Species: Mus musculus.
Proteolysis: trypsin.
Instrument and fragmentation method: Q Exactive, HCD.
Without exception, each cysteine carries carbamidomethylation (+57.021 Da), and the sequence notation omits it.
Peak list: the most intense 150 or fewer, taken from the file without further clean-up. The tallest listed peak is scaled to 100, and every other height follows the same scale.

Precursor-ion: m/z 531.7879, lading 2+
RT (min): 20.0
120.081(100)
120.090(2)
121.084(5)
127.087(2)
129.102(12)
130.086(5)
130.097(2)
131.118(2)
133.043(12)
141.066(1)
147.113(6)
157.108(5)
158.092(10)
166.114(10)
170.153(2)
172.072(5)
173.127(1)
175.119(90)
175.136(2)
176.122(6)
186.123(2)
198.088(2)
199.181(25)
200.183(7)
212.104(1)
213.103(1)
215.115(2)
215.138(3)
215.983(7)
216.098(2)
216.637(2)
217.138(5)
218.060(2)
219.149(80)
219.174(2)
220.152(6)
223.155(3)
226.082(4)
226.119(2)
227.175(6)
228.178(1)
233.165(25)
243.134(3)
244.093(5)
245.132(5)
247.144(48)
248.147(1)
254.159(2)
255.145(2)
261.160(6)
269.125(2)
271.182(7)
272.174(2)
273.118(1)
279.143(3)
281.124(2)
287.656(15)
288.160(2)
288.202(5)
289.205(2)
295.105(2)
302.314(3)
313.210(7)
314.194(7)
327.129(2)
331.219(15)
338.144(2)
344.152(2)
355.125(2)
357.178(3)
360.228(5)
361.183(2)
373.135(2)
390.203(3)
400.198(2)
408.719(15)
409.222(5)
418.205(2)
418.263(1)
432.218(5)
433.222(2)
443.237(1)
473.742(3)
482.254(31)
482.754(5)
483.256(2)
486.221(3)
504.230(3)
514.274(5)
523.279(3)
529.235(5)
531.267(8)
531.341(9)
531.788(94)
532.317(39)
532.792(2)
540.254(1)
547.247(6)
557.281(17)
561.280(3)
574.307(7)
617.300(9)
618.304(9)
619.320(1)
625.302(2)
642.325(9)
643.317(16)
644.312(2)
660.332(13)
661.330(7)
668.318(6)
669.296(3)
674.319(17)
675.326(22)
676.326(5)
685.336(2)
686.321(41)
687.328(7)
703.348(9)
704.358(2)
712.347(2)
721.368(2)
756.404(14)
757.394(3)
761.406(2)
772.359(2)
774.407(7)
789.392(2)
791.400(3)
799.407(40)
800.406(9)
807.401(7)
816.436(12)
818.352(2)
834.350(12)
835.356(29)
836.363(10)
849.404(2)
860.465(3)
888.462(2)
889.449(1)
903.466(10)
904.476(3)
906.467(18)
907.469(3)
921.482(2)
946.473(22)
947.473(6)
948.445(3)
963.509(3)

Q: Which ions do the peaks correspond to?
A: {"175.119": "y1", "331.219": "y2", "574.307": "y4", "287.656": "y4²⁺", "703.348": "y5", "816.436": "y6", "408.719": "y6²⁺", "963.509": "y7", "482.254": "y7²⁺", "247.144": "b2", "360.228": "b3", "888.462": "b7", "157.108": "y1-H2O", "158.092": "y1-NH3", "313.210": "y2-H2O", "314.194": "y2-NH3", "443.237": "y3-NH3", "557.281": "y4-NH3", "279.143": "y4-NH3²⁺", "685.336": "y5-H2O", "686.321": "y5-NH3", "799.407": "y6-NH3", "946.473": "y7-NH3", "473.742": "y7-NH3²⁺", "219.149": "a2", "860.465": "a7", "523.279": "parent-NH3²⁺", "531.788": "parent²⁺", "215.138": "int(IE-CO)", "216.098": "int(EN-CO)", "226.082": "int(EN-H2O)", "233.165": "int(FI-CO)", "243.134": "int(IE)", "244.093": "int(EN)", "261.160": "int(FI)", "355.125": "int(ENE-H2O)", "357.178": "int(IEN)", "373.135": "int(ENE)", "390.203": "int(FIE)", "486.221": "int(IENE)", "529.235": "int(ENER)", "120.081": "imm(F)", "121.084": "imm(F) 13C", "176.122": "y1 13C", "220.152": "a2 13C", "248.147": "b2 13C", "288.160": "y4²⁺ 13C", "409.222": "y6²⁺ 13C", "482.754": "y7²⁺ 13C", "483.256": "y7²⁺ 13C2", "687.328": "y5-NH3 13C", "800.406": "y6-NH3 13C", "947.473": "y7-NH3 13C"}

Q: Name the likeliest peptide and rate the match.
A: VFIENERR (confidence 0.99)
Apparently also in the isolation window: LLCGGGAAADR (2+, m/z 530.76): b2 227.175, y3 361.183, y4 432.218, y7 617.300, y8 674.319, y9 834.350